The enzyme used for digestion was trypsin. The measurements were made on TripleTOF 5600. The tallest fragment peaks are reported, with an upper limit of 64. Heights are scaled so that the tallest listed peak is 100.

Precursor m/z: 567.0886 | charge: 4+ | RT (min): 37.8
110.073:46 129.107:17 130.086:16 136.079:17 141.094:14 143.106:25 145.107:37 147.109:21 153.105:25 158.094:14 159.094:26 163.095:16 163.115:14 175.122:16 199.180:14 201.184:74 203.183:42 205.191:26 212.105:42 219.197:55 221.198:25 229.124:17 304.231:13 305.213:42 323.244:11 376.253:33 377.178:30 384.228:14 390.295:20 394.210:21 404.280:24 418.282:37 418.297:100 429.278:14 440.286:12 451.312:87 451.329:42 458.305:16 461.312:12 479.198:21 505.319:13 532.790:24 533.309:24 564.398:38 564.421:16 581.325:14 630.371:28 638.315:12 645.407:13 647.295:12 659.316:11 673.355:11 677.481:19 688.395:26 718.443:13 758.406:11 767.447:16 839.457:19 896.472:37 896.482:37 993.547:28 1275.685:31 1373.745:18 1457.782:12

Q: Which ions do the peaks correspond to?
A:
451.31 y1 +K[iTRAQ8plex]
564.40 y2 +L
677.48 y3 +L
418.30 b1 +[iTRAQ8plex]-I
630.37 b3 +PD
767.45 b4 +H
384.23 b4^2
896.48 b5 +E
993.55 b6 +P
532.79 b7^2 +A
581.33 b8^2 +P
1275.69 b9 +N
1457.78 b11-18
390.30 a1
110.07 Imm-H
305.21 cleaved tag

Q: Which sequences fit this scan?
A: [iTRAQ8plex]-IPDHEPAPNVTILLK[iTRAQ8plex] (99%)

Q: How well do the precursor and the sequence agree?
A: Calculated m/z 567.0911 implies an error of -4.4 ppm.

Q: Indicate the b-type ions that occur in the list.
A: b1, b3, b4, b5, b6, b7, b8 and b9.

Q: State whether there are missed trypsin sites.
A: No, none.